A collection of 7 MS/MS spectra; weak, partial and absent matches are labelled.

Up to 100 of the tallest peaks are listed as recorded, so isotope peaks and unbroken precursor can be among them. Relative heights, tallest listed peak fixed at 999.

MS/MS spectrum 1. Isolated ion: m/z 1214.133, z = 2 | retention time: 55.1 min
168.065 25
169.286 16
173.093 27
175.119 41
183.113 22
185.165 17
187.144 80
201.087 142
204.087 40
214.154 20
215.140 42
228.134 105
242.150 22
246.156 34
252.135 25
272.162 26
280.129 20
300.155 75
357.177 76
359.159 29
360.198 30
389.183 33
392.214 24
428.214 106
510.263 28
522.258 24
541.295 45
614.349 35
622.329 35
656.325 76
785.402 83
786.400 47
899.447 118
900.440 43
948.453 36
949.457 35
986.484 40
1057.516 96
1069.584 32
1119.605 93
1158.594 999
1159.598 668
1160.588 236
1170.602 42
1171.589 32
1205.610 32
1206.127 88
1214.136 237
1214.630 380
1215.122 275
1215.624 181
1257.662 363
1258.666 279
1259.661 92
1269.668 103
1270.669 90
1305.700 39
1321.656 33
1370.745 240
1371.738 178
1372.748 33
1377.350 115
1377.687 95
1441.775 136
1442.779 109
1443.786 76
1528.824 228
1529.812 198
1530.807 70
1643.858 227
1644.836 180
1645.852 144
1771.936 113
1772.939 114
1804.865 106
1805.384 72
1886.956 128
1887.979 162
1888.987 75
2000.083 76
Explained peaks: none made
What it could be: no peptide assigned

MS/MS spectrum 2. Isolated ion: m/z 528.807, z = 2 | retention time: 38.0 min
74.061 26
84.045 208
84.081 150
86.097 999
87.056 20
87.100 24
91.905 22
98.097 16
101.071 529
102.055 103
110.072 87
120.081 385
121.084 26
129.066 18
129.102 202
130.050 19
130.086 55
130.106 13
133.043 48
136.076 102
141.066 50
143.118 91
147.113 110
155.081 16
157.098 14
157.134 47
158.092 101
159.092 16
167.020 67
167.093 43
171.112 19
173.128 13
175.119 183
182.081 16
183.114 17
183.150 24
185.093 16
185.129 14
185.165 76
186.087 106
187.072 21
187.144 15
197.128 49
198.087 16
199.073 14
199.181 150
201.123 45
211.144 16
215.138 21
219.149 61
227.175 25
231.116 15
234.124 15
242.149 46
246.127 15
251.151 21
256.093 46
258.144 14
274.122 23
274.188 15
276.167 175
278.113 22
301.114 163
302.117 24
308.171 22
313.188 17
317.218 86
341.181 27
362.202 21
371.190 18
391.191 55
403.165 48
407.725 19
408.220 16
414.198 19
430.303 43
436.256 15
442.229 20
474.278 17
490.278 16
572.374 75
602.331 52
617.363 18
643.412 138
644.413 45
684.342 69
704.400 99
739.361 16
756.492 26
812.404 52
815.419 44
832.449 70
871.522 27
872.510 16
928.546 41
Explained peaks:
y1 147.113
y3 317.218
y4 430.303
y6 572.374
y7 643.412
y8 756.492
y9 871.522
y10 928.546
b1 129.066
b2 186.087
b3 301.114
b4 414.198
y1-H2O 129.102
y1-NH3 130.086
a1 101.071
a2 158.092
internal IG-CO 143.118
internal IA-CO 157.134
internal IG 171.112
internal IA 185.129
internal AIG 242.149
internal AAIG 313.188
internal DIAA 371.190
imm(K-NH3) 84.081
imm(L/I) 86.097
imm(L/I)+i 87.100
y1-H2O+i 130.106
b3+i 302.117
y7+i 644.413
What it could be:
#1 [Carbamidomethyl]-AGDIAAAIGLK [0.85]
#2 other [0.15]
Theoretical neutral mass: 1055.5975 Da; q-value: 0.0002

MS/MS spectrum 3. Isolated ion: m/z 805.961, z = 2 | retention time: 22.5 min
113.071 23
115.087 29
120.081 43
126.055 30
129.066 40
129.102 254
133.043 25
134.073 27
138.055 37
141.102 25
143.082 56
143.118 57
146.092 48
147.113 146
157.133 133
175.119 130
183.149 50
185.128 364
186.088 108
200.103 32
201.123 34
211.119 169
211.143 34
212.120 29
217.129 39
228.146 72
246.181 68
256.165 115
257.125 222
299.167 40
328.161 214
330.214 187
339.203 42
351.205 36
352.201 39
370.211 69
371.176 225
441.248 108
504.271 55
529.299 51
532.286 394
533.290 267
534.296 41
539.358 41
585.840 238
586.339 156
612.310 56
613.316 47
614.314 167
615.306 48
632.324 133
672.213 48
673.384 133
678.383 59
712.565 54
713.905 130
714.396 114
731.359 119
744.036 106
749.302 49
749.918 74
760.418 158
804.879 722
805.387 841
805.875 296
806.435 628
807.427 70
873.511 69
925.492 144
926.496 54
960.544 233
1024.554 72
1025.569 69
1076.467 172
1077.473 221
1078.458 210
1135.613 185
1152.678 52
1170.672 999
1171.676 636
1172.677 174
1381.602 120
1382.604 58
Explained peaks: none made
What it could be: no confident match

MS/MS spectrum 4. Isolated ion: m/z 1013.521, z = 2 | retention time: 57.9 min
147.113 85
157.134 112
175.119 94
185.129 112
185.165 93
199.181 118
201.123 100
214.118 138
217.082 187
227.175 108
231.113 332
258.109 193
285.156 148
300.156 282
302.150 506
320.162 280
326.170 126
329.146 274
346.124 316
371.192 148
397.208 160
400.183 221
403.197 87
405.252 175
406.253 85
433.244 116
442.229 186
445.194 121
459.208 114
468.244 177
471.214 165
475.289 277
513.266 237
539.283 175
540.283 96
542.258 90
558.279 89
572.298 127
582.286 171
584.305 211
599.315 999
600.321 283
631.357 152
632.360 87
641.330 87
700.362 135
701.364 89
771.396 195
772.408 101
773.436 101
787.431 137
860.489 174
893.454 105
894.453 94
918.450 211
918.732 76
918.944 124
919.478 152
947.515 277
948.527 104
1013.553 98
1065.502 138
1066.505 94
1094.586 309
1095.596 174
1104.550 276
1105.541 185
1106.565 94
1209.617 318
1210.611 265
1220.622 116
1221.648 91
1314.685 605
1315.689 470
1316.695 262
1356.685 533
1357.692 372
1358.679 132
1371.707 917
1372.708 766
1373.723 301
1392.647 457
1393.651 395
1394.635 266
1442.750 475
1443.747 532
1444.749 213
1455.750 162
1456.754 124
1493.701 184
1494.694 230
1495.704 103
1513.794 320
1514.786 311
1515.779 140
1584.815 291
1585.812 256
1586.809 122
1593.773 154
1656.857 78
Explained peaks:
y1 175.119
y5 599.315
y6 700.362
y7 771.396
y9 1104.550
y11 1314.685
y12 1371.707
y13 1442.750
y14 1513.794
y15 1584.815
b2 185.129
b3 300.156
b4 371.192
b5 442.229
b6 513.266
b7 584.305
y5-NH3 582.286
a2 157.134
internal AAA 214.118
internal DAA 258.109
internal AAAA 285.156
internal FAT-H2O 302.150
internal FAT 320.162
internal DAAA 329.146
y5+i 600.321
y6+i 701.364
y11+i 1315.689
y11+2i 1316.695
y12+i 1372.708
y12+2i 1373.723
y13+i 1443.747
y13+2i 1444.749
y14+i 1514.786
y14+2i 1515.779
y15+i 1585.812
y15+2i 1586.809
What it could be:
#1 ALDAAAAAGPIWFATPPSE[Methyl]R [0.85]
#2 other [0.15]
Theoretical neutral mass: 2025.0320 Da; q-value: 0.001

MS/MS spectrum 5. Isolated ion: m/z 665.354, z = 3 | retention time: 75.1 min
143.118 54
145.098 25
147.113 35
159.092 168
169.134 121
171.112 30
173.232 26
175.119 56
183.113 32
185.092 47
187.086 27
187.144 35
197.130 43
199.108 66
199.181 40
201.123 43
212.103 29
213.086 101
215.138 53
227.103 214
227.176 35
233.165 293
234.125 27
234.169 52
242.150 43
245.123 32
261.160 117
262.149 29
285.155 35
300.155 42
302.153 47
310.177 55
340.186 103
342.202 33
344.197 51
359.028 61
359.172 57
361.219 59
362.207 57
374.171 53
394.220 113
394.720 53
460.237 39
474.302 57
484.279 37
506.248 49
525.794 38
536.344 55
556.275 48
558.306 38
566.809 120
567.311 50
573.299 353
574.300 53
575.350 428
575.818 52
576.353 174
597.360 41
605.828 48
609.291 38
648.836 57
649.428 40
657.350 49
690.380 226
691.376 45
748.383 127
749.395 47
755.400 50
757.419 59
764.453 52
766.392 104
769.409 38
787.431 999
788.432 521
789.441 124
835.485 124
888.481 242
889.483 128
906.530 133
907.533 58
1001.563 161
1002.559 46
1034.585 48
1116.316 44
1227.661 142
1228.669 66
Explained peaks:
y1 175.119
y2 262.149
y3 361.219
y4 474.302
y5 575.350
y6 690.380
y7 787.431
y7²⁺ 394.220
y8 888.481
y9 1001.563
y11 1227.661
b2 261.160
b3 362.207
b6 766.392
y2-NH3 245.123
y11-NH3²⁺ 605.828
b3-H2O 344.197
b6-H2O 748.383
a2 233.165
internal TP-CO 171.112
internal PD-CO 185.092
internal LT-CO 187.144
internal LT-H2O 197.130
internal TP 199.108
internal PD 213.086
internal LT 215.138
internal PE 227.103
internal PEL 340.186
internal TAW 359.172
internal FPE 374.171
imm(W) 159.092
a2+i 234.169
y7²⁺+i 394.720
y5+i 576.353
y7+i 788.432
y7+2i 789.441
y8+i 889.483
y9+i 1002.559
y11+i 1228.669
What it could be:
#1 LFTAWFPELTPDTLVSR selected as M+1 [0.99]
Theoretical neutral mass: 1992.0357 Da; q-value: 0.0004

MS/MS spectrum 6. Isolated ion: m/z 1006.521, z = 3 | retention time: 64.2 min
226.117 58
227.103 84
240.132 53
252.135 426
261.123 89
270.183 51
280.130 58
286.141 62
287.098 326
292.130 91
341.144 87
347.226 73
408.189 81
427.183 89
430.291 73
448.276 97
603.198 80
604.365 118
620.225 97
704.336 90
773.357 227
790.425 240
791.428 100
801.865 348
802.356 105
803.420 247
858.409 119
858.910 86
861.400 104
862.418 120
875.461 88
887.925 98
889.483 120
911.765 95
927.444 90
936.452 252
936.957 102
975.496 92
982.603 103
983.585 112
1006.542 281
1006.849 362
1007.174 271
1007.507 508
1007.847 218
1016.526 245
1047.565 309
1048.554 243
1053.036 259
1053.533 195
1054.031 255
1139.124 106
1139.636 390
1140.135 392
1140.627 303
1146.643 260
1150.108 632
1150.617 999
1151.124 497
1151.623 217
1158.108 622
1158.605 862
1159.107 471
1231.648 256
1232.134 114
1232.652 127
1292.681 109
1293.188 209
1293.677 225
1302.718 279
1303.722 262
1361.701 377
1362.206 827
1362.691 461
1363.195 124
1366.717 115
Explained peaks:
y3 347.226
y4 448.276
y6 604.365
y8 790.425
y9 889.483
y21²⁺ 1016.526
y24²⁺ 1150.108
y27²⁺ 1292.681
b3 287.098
b6 620.225
b15²⁺ 773.357
b16²⁺ 801.865
y17-H2O²⁺ 803.420
b6-NH3 603.198
internal GEV 286.141
y8+i 791.428
y24²⁺+i 1150.617
y24²⁺+2i 1151.124
y24²⁺+3i 1151.623
y27²⁺+i 1293.188
What it could be:
#1 NGDFGEVPGITLGHEGVGVVTAVGEGVTSLK with a sodium ion in place of a proton (+21.982 Da) (unlocalised) [0.40]
#2 other [0.60]

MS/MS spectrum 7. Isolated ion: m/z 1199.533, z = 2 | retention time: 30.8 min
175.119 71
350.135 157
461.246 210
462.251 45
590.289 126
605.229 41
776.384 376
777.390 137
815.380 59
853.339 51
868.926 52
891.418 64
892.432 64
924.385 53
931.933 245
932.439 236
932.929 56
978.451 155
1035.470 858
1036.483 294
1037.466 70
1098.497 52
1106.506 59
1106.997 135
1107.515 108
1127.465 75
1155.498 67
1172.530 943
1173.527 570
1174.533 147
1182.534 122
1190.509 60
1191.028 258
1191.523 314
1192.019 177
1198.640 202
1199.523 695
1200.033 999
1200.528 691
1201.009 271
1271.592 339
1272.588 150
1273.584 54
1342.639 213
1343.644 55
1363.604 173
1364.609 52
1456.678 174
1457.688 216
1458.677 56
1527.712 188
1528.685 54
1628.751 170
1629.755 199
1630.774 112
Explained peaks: none made
What it could be: no peptide assigned

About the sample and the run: Enzyme: trypsin. Mass spectrometer Q Exactive HF, fragmentation HCD.